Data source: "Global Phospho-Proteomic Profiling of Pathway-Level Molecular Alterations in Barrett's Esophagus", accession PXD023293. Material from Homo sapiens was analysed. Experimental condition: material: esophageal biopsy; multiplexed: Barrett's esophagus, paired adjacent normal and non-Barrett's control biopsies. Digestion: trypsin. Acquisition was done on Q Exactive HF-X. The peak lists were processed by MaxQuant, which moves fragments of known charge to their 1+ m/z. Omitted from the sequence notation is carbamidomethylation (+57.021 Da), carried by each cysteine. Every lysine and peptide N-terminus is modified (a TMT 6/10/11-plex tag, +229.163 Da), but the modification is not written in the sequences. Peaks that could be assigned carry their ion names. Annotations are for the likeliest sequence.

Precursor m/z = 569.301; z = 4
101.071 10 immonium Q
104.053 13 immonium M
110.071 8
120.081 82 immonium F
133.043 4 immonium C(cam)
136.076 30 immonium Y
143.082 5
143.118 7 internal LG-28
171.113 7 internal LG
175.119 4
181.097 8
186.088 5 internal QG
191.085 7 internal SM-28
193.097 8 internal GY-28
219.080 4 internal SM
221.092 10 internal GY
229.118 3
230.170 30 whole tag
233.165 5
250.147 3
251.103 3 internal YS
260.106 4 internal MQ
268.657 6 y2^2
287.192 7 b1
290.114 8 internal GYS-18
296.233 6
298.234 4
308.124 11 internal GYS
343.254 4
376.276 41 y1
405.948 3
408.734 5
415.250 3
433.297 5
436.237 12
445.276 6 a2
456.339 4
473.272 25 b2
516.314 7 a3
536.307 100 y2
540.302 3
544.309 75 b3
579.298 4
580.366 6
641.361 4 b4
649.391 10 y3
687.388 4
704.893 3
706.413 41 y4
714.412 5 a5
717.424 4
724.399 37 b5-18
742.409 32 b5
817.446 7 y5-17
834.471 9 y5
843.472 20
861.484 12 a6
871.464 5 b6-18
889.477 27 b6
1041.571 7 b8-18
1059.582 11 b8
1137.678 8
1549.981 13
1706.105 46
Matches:
  GWAPTFLGYSMQGLCK: firm
Molecular formula: C99[13C]8H162N22[15N]2O26S2
Share of listed intensity explained: 79%
Bond coverage: 12 of 15
Organism: Homo sapiens
Precursor neutral mass: 2273.175 Da